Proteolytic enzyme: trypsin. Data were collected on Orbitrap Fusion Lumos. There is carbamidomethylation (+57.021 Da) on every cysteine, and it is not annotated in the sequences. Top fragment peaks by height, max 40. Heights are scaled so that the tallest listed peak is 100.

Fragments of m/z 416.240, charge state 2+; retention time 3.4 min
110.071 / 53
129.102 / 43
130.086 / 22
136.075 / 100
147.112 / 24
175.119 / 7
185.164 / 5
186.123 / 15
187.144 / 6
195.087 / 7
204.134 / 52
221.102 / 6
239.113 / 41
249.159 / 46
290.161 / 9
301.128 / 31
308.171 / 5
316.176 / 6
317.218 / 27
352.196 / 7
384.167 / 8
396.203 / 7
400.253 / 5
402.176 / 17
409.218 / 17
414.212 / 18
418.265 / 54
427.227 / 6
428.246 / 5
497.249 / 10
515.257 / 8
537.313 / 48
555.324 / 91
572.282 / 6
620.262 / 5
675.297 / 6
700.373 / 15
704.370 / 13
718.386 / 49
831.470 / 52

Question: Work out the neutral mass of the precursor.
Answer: That works out to 830.465 Da: (m/z − 1.00728) × 2.

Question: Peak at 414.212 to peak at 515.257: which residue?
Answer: The interval measures 101.045 and matches threonine (T), residue mass 101.048.

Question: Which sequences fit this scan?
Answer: LYHTLGK (prob. 0.99)

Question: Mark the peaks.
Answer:
imm H	110.071
y1-18	129.102
y1-17	130.086
imm Y	136.075
y1	147.112
y2-18	186.123
y2	204.134
internal-HT-18	221.102
internal-HT	239.113
a2	249.159
internal-YH	301.128
y3	317.218
internal-HTL	352.196
internal-YHT-18	384.167
b3-18	396.203
y4-18	400.253
internal-YHT	402.176
internal-HTLG	409.218
b3	414.212
y4	418.265
b4-18	497.249
b4	515.257
y5-18	537.313
y5	555.324
y6-18	700.373
y6	718.386
precursor	831.470

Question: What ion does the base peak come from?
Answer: The peak at m/z 136.075 belongs to imm Y, i.e. the immonium ion of tyrosine.